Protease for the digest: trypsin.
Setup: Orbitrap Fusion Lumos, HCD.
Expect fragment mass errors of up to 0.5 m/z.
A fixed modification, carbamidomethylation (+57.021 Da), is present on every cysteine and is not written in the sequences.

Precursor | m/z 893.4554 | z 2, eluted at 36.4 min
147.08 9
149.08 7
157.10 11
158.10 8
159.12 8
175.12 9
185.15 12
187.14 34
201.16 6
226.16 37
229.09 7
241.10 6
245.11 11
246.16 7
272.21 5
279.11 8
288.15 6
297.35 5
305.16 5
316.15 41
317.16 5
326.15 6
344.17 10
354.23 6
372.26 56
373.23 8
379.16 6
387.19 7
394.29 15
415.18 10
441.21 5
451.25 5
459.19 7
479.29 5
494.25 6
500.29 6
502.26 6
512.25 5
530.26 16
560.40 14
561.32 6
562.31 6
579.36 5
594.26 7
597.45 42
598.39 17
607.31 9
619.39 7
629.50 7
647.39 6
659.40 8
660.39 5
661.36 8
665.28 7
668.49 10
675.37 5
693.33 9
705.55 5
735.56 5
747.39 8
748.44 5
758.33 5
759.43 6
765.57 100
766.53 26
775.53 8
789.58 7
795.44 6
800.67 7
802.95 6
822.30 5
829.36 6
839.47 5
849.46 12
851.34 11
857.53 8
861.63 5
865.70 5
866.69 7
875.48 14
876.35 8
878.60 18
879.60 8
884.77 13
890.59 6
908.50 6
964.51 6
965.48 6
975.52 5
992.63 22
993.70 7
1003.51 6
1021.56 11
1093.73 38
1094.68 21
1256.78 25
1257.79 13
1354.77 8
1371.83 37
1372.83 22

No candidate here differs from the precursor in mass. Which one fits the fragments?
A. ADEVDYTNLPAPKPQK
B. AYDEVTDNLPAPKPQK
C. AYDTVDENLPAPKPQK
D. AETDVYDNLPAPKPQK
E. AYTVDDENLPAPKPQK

Candidate A. The number of matched b and y ions is 21 for A, 12 for B, 14 for C, 12 for D and 13 for E.

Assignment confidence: 0.99
Fragment annotation: 147.08 y1, 372.26 y3, 500.29 y4, 597.45 y5, 668.49 y6, 765.57 y7, 878.60 y8, 992.63 y9, 1093.73 y10, 1256.78 y11, 1371.83 y12, 187.14 b2, 316.15 b3, 415.18 b4, 530.26 b5, 693.33 b6, 908.50 b8, 1021.56 b9, 354.23 y3-H2O, 579.36 y5-H2O, 861.63 y8-NH3, 1354.77 y12-NH3, 512.25 b5-H2O, 675.37 b6-H2O, 1003.51 b9-H2O, 288.15 a3, 387.19 a4, 502.26 a5, 665.28 a6, 884.77 parent-H2O++, 373.23 y3 13C, 598.39 y5 13C, 766.53 y7 13C, 879.60 y8 13C, 993.70 y9 13C, 1094.68 y10 13C, 1257.79 y11 13C, 1372.83 y12 13C